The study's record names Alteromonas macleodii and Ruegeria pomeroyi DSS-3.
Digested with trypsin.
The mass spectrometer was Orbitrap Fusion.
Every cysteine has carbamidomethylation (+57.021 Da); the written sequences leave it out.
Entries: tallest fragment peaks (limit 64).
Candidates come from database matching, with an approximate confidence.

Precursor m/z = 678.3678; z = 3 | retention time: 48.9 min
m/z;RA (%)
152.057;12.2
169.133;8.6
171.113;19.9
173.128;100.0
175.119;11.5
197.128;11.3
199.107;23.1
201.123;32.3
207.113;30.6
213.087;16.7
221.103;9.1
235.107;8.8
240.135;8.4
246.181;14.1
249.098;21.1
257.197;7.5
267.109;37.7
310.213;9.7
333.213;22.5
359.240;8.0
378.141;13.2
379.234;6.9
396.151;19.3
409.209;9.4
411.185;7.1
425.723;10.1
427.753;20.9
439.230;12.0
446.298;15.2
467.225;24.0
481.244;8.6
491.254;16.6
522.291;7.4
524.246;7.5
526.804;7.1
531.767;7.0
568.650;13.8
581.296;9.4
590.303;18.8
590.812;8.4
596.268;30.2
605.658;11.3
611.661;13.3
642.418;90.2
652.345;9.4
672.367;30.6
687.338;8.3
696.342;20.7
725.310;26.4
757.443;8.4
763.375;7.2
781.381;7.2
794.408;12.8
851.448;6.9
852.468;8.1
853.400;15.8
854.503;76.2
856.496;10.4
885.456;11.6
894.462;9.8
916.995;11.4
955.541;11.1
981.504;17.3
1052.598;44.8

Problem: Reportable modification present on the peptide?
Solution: No, none to report.

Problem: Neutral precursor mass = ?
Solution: From (m/z − 1.00728) × 3 we get 2032.082 Da.

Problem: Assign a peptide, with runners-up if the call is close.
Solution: SIEHEEKKPTPDPVLSVK
Confidence: 0.99

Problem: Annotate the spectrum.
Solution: int(PV-CO) 169.133, int(PT-CO) 171.113, a2 173.128, int(PV) 197.128, int(PT) 199.107, b2 201.123, int(PD) 213.087, y2 246.181, int(EH-H2O) 249.098, int(KK) 257.197, int(EH) 267.109, int(PVL) 310.213, y3 333.213, int(EHE-H2O) 378.141, int(EHE) 396.151, int(PDPV) 409.209, int(PTPD) 411.185, y8++ 427.753, a4 439.230, y4 446.298, b4 467.225, b8++ 491.254, int(PDPVL) 522.291, int(HEEK) 524.246, y10++ 526.804, y15+++ 568.650, b10-H2O++ 581.296, b10++ 590.303, b5 596.268, y16+++ 611.661, y6 642.418, parent-H2O+++ 672.367, b12-H2O++ 687.338, b12++ 696.342, b6 725.310, y7 757.443, b14++ 794.408, y15++ 852.468, b7 853.400, y8 854.503, b16-H2O++ 885.456, b16++ 894.462, y16++ 916.995, y9 955.541, b8 981.504, y10 1052.598